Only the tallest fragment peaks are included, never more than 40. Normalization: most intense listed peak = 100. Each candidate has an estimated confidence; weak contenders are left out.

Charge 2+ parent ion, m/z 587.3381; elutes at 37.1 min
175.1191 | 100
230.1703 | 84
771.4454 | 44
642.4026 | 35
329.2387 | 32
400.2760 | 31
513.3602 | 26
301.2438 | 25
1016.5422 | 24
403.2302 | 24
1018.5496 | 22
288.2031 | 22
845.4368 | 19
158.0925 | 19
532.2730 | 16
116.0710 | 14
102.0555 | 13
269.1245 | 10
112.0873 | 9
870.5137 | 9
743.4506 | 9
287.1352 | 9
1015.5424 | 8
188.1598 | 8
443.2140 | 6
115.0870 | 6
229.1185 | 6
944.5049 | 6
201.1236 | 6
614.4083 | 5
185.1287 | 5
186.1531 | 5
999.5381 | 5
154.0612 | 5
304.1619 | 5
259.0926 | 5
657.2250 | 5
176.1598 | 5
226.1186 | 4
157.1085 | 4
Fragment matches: 102.0555: immonium E | 112.0873: immonium R-NH3 | 157.1085: y1-H2O | 158.0925: y1-NH3 | 175.1191: y1 | 185.1287: internal AL | 201.1236: internal EV-CO | 229.1185: internal EV | 230.1703: intact tag | 259.0926: internal EE | 287.1352: y2-NH3 | 301.2438: a1 | 304.1619: y2 | 329.2387: b1 | 400.2760: b2 | 403.2302: y3 | 443.2140: internal ALEE | 513.3602: b3 | 532.2730: y4 | 614.4083: a4 | 642.4026: b4 | 743.4506: a5 | 771.4454: b5 | 845.4368: y7 | 870.5137: b6
Match: (tmt)-VALEEVER
Confidence: confident
PTMs: a TMT 6/10/11-plex tag on the N-terminus
Monoisotopic mass: 1172.6604 Da
Mass error: +1.1 ppm
Explained intensity: 78%
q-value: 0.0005
Source protein: Plectin (Plec, Q9QXS1)
Residues: 2151-2158
Protein's organism: Mus musculus
Measured neutral mass: 1172.662 Da
Order not shown by the fragments: none

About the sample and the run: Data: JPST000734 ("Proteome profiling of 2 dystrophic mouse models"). In terms of species, the sample is from Mus musculus. Conditions of this sample: strain: C57BL/6 background; material: tibialis anterior muscle; health: mixed: healthy and Duchenne muscular dystrophy models; time: 16 weeks of age; multiplexed genotypes: wild type, mdx, mdx52 (3 mice each); fraction: IEF fraction 34. Peptides were produced with trypsin as the protease. Instrument used: Q Exactive. Fragmentation used: HCD.